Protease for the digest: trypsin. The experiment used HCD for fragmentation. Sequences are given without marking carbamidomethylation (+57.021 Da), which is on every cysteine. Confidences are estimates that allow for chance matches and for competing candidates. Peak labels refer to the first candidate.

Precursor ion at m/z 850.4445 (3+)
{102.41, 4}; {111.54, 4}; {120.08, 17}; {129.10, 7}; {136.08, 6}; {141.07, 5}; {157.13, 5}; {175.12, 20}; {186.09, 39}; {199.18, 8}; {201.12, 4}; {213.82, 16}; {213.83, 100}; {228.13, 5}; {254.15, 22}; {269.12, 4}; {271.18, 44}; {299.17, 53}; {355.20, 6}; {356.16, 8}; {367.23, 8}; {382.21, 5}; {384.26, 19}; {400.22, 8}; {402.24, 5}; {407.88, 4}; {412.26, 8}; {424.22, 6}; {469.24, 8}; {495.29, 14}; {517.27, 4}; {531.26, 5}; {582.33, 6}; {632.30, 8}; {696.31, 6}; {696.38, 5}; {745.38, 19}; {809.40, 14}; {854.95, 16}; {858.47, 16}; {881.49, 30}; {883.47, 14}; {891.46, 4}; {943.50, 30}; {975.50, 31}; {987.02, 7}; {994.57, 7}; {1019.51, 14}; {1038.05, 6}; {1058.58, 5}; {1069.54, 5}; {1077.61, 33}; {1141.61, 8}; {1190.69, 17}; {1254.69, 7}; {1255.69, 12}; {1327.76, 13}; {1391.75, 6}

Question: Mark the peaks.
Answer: {"immonium F": 120.08, "immonium Y": 136.08, "y1": 175.12, "b3": 186.09, "a4": 271.18, "b4": 299.17, "a5": 384.26, "b5": 412.26, "b6-H2O": 495.29, "b7-H2O": 582.33, "y11(2+)": 696.38, "y14(2+)": 854.95, "y7": 881.49, "y17-CH4SO(2+)": 943.50, "y17(2+)": 975.50, "y8": 994.57, "y19(2+)": 1069.54, "y9-CH4SO": 1077.61, "y9": 1141.61, "y10-CH4SO": 1190.69, "y10": 1254.69, "y11-CH4SO": 1327.76, "y11": 1391.75}

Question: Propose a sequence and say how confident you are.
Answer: GGALLTSPSGPGYHIM(+15.99)LPFITTFR 0.99

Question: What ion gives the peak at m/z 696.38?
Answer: It is y11(2+) at m/z 696.38: the last 11 residues (HIMLPFITTFR), charge 2+.

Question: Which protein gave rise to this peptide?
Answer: Erlin-1 (ERLIN1, O75477, Homo sapiens), residues 39 to 62.

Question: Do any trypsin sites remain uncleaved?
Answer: It has none.

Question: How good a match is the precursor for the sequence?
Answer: The expected m/z is 850.4455, making the error -1.2 ppm.